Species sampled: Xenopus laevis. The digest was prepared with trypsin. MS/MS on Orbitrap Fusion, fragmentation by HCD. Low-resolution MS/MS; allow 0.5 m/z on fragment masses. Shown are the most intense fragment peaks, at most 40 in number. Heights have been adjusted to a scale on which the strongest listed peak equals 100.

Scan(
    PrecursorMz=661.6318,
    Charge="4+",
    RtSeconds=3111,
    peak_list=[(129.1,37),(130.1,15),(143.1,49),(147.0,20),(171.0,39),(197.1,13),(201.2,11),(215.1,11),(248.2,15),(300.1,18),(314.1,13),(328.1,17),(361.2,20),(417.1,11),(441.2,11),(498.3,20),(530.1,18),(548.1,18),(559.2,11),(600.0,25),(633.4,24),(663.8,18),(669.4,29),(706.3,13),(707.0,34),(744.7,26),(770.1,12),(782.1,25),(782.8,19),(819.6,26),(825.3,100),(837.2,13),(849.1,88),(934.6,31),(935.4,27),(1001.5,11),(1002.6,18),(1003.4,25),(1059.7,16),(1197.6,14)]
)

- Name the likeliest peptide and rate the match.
  1. VAELILHGQEVEKPVKDQAVVLTK (0.99)

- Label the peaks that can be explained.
  y1 = 147.0, y2 = 248.2, y3 = 361.2, y5 = 559.2, y9 = 1001.5, y11 = 1197.6, y12²⁺ = 663.8, y17²⁺ = 934.6, y18²⁺ = 1003.4, y18³⁺ = 669.4, y19²⁺ = 1059.7, y19³⁺ = 707.0, y20³⁺ = 744.7, y21³⁺ = 782.1, y22³⁺ = 825.3, y23³⁺ = 849.1, b2 = 171.0, b3 = 300.1, b8²⁺ = 417.1, y1-H2O = 129.1, a2 = 143.1, a5 = 498.3

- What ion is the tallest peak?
  m/z 825.3, ion y22³⁺, the last 22 residues (ELILHGQEVEKPVKDQAVVLTK), charge 3+.

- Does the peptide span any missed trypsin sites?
  n = 1; after K16.

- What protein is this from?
  protein NOXP20 isoform X1 (fam114a1.L, A0A1L8HTP8), residues 428 to 451.

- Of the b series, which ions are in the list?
  b2, b3 and b8.